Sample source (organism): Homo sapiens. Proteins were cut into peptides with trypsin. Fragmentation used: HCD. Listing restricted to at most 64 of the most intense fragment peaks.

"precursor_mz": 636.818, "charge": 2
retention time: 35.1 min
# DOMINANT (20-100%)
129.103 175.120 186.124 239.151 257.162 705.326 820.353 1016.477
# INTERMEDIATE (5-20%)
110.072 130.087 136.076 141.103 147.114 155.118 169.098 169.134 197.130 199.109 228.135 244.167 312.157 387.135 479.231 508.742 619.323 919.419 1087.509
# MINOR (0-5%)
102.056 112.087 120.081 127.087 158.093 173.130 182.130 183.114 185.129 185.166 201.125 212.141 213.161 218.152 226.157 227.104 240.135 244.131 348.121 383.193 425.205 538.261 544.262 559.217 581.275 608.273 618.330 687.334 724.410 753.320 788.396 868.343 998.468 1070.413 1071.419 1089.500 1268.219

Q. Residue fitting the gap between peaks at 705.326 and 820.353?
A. gap=115.027; residue=aspartate (D); residue mass=115.027

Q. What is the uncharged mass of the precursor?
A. 1271.621 Da; that is (m/z − 1.00728) times 2.

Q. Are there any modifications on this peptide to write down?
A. Modified: yes (carbamidomethylation on C9).

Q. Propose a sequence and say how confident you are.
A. GKAPVDPEC(cam)TAK - 99%

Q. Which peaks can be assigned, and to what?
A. imm E (102.056) | y1-H2O (129.103) | y1-NH3 (130.087) | y1 (147.114) | b2-NH3 (169.098) | internal PV-CO (169.134) | b2 (186.124) | internal PV (197.130) | internal PE-CO (199.109) | y2-NH3 (201.125) | y2 (218.152) | internal PE (227.104) | b3-H2O (239.151) | b3-NH3 (240.135) | b3 (257.162) | internal PVD (312.157) | internal APVD (383.193) | internal PEC(cam) (387.135) | y4 (479.231) | y9^2 (508.742) | y10^2 (544.262) | internal PEC(cam)TA (559.217) | y5 (608.273) | y6 (705.326) | y7 (820.353) | y8 (919.419) | y9-H2O (998.468) | y9 (1016.477) | y10 (1087.509)

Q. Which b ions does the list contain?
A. b2 and b3.

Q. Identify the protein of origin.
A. Poly [ADP-ribose] polymerase 2 (PARP2, Q9UGN5), residues 90 to 101.

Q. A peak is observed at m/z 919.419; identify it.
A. The ion y8 accounts for m/z 919.419: the last 8 residues (VDPECTAK), charge 1+.